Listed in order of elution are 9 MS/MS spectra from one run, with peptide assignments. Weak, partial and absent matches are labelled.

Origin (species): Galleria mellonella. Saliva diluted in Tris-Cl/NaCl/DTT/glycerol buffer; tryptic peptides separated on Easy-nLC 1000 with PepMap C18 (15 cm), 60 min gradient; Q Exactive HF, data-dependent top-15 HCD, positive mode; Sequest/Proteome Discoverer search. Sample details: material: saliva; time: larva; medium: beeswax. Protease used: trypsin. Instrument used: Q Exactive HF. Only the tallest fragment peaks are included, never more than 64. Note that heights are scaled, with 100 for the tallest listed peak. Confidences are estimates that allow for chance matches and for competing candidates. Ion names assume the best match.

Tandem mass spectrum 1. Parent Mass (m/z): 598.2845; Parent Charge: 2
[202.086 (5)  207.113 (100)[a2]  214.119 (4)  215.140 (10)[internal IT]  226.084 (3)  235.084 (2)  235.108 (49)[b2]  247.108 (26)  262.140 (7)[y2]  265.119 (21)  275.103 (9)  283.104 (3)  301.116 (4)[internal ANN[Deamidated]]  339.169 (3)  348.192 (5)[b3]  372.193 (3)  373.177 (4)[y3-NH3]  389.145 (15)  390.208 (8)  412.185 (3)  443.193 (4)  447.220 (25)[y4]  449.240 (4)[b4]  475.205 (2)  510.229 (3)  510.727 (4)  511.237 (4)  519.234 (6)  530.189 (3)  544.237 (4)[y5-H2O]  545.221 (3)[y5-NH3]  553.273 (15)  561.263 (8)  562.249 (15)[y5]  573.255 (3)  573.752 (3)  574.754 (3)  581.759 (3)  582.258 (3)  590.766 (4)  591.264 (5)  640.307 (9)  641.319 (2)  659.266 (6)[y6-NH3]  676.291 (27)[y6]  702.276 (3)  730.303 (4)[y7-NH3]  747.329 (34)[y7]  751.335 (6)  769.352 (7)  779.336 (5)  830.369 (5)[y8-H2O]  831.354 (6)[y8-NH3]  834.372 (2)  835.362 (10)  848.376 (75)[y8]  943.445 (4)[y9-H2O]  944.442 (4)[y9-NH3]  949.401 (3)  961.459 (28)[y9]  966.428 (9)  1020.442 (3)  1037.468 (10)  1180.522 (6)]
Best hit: SFITANN[Deamidated]GQDK - 98%
Modifications: deamidation on N7; Molecular formula: C50H78N14O20; Precursor error: +2.3 ppm; Explained intensity: 63%; Species: Galleria mellonella; Order not fixed by the main ion series: S1-F2, G8-Q9, D10-K11

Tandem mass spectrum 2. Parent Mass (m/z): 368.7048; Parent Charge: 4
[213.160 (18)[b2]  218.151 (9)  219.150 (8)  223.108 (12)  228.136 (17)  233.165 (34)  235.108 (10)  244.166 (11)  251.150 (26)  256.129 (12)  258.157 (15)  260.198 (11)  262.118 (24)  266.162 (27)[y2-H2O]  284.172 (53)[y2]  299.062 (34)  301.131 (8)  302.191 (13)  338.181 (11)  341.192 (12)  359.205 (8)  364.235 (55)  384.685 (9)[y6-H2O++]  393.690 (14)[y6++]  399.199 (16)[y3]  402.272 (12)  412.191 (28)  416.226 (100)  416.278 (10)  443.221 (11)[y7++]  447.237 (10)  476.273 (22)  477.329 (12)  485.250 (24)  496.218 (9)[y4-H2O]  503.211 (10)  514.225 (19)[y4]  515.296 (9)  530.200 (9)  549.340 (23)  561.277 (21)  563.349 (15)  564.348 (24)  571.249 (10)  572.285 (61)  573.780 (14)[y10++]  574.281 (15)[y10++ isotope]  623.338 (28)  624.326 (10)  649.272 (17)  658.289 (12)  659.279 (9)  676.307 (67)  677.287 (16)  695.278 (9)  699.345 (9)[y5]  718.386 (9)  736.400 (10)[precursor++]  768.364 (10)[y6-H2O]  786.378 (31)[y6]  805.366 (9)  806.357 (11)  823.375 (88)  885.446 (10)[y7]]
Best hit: IVLGGFVSK[Carbamidomethyl]DDHK - 70%; else anything else - 30%

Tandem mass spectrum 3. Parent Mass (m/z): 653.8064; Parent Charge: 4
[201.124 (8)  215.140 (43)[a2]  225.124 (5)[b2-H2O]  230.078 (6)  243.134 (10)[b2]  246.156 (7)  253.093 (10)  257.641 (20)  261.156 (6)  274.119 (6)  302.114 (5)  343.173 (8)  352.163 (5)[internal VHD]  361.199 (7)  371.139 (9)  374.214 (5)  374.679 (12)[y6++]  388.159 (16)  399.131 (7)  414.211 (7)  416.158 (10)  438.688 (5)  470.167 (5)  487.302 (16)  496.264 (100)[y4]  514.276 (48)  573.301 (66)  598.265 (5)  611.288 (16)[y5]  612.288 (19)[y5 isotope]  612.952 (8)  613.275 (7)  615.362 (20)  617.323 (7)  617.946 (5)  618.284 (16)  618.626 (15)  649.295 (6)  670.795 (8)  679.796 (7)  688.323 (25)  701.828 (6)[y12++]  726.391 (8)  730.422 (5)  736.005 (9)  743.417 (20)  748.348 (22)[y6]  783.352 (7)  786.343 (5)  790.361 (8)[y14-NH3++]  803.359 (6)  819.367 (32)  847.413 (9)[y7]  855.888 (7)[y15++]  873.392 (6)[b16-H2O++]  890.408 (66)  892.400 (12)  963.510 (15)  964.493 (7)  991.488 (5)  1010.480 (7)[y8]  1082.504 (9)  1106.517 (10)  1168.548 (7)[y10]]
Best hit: ELYGSVHNNGHSFSAYVHDPSHR isolated at M+2 - 90%
Modifications: none; Molecular formula: C114H160N36O36; Explained intensity: 31%; Order not fixed by the main ion series: E1-L2, Y3-N8, N9-H11, S12-F13, S14-A15, P20-R23

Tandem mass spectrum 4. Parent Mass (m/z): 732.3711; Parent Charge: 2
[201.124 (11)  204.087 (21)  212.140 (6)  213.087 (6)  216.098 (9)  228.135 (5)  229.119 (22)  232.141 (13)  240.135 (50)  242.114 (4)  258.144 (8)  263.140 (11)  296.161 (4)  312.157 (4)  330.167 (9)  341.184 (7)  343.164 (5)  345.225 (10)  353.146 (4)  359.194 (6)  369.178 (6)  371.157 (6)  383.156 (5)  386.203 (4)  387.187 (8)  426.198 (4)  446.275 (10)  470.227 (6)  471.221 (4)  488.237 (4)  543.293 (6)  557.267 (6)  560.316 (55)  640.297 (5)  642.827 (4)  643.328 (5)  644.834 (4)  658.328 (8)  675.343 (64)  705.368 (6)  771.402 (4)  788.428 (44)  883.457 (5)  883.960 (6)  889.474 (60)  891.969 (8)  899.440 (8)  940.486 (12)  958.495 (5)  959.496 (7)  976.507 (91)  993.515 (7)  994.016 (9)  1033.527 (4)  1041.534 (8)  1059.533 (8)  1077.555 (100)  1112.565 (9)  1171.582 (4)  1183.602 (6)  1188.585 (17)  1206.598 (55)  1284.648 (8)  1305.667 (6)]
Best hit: no reliable match

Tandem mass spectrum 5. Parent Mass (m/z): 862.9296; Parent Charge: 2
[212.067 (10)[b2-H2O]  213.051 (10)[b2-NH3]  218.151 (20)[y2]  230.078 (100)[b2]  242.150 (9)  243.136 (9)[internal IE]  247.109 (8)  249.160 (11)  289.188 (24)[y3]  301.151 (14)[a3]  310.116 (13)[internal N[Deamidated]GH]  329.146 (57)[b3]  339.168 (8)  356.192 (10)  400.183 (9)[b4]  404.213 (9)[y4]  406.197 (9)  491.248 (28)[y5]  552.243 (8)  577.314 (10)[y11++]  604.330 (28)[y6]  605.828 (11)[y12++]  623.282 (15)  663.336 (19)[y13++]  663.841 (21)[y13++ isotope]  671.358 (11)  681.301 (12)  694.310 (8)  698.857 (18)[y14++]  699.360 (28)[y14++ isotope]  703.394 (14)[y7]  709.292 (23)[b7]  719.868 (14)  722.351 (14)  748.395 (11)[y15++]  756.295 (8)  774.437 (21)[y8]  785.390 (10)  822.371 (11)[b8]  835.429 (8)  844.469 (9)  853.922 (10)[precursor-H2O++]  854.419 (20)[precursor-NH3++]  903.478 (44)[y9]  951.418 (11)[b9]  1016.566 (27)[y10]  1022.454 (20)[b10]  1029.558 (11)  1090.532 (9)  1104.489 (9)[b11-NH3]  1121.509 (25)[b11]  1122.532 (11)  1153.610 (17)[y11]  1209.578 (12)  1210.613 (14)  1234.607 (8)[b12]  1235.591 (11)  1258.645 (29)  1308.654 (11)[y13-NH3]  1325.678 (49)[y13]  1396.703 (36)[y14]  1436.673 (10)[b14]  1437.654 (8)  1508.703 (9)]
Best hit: DNVAN[Deamidated]GHIEAVLSDAAK - 98%
Modifications: deamidation on N5; Molecular formula: C72H117N21O28; Precursor error: +4.0 ppm; Explained intensity: 74%; Species: Galleria mellonella; Order not fixed by the main ion series: D1-N2, A16-K17

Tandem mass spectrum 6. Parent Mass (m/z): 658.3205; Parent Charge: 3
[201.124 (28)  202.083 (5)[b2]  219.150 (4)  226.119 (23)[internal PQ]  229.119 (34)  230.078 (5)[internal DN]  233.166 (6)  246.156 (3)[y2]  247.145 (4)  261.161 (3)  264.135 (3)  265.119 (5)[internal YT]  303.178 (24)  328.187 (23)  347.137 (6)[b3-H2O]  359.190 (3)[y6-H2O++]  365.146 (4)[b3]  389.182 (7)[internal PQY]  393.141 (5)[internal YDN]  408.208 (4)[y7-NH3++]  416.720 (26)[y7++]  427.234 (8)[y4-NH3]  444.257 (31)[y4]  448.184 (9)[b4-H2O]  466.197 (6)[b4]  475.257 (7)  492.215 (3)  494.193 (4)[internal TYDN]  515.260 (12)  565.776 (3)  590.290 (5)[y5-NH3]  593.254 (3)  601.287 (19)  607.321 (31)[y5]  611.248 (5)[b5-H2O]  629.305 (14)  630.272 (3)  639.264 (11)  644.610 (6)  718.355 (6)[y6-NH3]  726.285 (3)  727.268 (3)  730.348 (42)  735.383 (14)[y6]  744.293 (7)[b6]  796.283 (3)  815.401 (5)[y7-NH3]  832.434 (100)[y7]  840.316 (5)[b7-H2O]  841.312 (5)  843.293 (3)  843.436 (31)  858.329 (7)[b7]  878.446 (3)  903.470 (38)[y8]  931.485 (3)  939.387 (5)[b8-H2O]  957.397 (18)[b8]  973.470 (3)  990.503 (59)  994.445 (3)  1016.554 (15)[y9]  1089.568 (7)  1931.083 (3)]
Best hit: [Carbamidomethyl]-GSYTYDNVLAPQYPTAR - 70%; else anything else - 30%

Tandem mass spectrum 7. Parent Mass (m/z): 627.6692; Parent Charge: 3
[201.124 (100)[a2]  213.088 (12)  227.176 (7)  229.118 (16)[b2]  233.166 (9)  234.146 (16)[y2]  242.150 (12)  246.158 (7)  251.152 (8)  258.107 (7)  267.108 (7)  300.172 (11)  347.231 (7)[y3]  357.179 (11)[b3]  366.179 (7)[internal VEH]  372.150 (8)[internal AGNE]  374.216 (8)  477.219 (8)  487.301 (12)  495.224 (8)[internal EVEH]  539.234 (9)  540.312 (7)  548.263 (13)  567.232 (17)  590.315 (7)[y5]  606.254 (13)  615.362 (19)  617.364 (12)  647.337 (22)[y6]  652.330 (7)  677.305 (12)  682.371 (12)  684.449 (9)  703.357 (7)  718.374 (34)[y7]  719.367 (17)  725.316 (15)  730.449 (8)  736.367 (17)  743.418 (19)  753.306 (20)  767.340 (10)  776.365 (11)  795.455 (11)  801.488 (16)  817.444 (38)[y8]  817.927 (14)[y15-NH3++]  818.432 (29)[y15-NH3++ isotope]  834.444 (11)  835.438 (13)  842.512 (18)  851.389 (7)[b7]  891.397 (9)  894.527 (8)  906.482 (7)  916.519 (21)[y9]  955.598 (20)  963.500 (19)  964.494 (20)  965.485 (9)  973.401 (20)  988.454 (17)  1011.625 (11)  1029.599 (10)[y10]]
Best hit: DIQEVEHLVVAGNEISK isolated at M+1 - 99%
Modifications: none; Molecular formula: C81H134N22O29; Explained intensity: 38%; Species: Galleria mellonella; Order not fixed by the main ion series: D1-I2, E4-H7, N13-E14, S16-K17

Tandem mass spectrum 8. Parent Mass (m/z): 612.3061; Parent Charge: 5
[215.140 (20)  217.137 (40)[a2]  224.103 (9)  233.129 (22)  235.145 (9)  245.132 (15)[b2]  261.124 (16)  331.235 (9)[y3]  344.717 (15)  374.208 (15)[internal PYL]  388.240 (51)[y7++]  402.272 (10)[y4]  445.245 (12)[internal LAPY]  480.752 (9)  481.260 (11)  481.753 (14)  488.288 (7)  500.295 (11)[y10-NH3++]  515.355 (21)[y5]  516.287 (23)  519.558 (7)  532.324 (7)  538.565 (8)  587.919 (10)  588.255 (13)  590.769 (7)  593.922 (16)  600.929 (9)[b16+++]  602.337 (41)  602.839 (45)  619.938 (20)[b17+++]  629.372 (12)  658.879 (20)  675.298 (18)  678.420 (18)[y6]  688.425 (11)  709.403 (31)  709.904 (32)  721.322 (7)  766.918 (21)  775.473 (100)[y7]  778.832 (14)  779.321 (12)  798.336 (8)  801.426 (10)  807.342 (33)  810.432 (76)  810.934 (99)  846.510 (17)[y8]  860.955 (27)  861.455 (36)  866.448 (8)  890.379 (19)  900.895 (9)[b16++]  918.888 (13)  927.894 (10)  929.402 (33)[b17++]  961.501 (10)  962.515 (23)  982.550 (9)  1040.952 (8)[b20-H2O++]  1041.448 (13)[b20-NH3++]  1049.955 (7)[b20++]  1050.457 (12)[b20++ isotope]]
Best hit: MLPHDAHAIGNHEFDDGPSGLAPYLAALK - 90%
Modifications: none; Molecular formula: C137H205N37O41S; Precursor error: +4.1 ppm; Explained intensity: 33%; Termini: one end was not made by the enzyme; Order not fixed by the main ion series: M1-L2, P3-D16, P18-G20, A27-K29

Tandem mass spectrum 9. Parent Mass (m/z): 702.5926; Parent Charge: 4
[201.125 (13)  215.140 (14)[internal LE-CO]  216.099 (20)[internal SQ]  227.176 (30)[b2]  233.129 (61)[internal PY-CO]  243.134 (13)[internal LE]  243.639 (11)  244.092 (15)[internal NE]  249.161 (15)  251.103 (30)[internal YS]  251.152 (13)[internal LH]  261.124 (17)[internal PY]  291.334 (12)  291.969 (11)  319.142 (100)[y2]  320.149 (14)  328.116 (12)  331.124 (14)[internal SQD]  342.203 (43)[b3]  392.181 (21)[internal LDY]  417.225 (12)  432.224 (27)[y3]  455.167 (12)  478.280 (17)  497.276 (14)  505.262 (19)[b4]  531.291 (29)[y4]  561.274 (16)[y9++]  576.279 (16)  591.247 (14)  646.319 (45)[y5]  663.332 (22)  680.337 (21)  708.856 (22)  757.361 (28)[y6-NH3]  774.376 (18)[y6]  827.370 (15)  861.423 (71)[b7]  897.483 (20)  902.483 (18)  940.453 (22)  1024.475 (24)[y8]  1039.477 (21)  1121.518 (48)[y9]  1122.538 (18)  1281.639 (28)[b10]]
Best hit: ILDYINEYKEYLEPYSQDVLHY - 99%
Modifications: none; Molecular formula: C132H187N27O41; Precursor error: +1.3 ppm; Explained intensity: 68%; Species: Galleria mellonella; Termini: one end was not made by the enzyme; Order not fixed by the main ion series: I5-E7, Y8-E10, Y11-E13, Y15-S16, H21-Y22